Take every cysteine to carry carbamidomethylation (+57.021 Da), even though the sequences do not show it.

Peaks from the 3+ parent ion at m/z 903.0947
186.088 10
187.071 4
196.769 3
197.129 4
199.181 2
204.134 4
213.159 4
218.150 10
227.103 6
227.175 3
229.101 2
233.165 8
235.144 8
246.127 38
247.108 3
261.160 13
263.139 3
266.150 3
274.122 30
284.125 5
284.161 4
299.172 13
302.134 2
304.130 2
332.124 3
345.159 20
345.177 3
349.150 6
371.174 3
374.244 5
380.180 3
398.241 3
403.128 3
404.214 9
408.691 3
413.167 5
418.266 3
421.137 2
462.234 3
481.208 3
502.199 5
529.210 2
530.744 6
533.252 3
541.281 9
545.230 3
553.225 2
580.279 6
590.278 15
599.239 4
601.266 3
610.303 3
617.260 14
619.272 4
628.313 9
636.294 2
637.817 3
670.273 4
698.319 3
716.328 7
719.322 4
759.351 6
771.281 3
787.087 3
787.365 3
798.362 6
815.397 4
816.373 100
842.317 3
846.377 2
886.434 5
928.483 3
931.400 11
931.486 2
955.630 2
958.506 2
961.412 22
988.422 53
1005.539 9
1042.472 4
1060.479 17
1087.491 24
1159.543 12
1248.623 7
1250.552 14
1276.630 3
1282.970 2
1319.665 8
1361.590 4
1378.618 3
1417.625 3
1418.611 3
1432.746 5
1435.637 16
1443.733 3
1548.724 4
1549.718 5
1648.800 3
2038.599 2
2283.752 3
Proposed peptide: CIAPVSMSDVVLGQYVGDPEGEGEAK
Posterior probability: 99%
Modified residues: only the fixed ones
Elemental formula: C115H183N29O42S2
Precursor mass error: +3.9 ppm
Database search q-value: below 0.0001
Observed mass: 2706.262 Da
Explained peaks:
mz,ion
218.150,y2
404.214,y4
533.252,y5
590.278,y6
719.322,y7
816.373,y8
408.691,y8++
931.400,y9
988.422,y10
1087.491,y11
1250.552,y12
1378.618,y13
1435.637,y14
1548.724,y15
274.122,b2
345.159,b3
541.281,b5
628.313,b6
759.351,b7
846.377,b8
961.412,b9
1060.479,b10
1159.543,b11
798.362,y8-H2O
1361.590,y13-NH3
1417.625,y14-H2O
1418.611,y14-NH3
815.397,y16-H2O++
610.303,b6-H2O
1042.472,b10-H2O
246.127,a2
186.088,GQ internal
187.071,EG internal
197.129,PV internal
213.159,VL internal
227.103,PE internal
235.144,YV-CO internal
263.139,YV internal
266.150,PVS-H2O internal
284.125,PEG internal
284.161,PVS internal
299.172,LGQ internal
302.134,SDV internal
349.150,GQY internal
398.241,VLGQ internal
413.167,PEGE internal
421.137,SMSD internal
462.234,LGQY internal
617.260,PVSMSD internal
1549.718,y15 iso1

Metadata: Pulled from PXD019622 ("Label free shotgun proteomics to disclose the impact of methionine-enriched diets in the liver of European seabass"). Organism(s): Dicentrarchus labrax. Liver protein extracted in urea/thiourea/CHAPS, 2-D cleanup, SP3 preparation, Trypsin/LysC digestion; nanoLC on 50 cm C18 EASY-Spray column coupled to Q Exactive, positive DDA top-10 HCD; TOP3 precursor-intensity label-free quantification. Recorded for this sample: material: liver; time: 85 days of feeding. Digestion enzyme: trypsin. The spectra were recorded on Q Exactive.